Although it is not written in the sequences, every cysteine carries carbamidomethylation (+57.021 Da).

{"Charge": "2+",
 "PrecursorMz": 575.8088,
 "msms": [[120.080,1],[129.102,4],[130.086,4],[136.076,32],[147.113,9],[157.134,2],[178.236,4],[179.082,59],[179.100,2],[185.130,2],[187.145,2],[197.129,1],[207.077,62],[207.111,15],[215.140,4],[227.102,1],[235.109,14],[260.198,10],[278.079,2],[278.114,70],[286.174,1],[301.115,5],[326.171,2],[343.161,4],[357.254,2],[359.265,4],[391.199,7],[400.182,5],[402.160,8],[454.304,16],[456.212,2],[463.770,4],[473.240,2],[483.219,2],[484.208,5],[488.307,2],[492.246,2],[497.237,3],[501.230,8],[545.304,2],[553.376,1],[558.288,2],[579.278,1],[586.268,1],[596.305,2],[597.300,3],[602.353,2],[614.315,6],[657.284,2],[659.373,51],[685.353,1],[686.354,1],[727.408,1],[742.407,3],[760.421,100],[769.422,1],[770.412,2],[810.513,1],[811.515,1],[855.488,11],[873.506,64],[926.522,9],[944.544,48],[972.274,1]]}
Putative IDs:
1. (+43.01)-YALTGNEVLK | 85%
PTMs: carbamylation on the N-terminus | Chemical formula: C51H83N13O17 | Calculated mass: 1149.6030 Da | Error: +0.1 ppm | Observed mass: 1149.603 Da | Order taken from the database: none
Explained peaks: y1 at 147.113, y2 at 260.198, y3 at 359.265, y4 at 488.307, y5 at 602.353, y6 at 659.373, y7 at 760.421, y8 at 873.506, y9 at 944.544, b1 at 207.077, b2 at 278.114, b3 at 391.199, b4 at 492.246, y1-H2O at 129.102, y1-NH3 at 130.086, y7-H2O at 742.407, y8-H2O at 855.488, y9-H2O^2+ at 463.770, a1 at 179.082, internal-AL-CO at 157.134, internal-AL at 185.130, internal-LT-CO at 187.145, internal-LT-H2O at 197.129, internal-LT at 215.140, internal-GNE at 301.115, internal-NEV at 343.161, internal-GNEV at 400.182, internal-TGNE at 402.160, Imm-Y at 136.076

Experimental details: The study covers Spodoptera frugiperda and Trichoplusia ni. Cleavage enzyme: trypsin. Charge deconvolution was applied to those fragments whose charge was readable.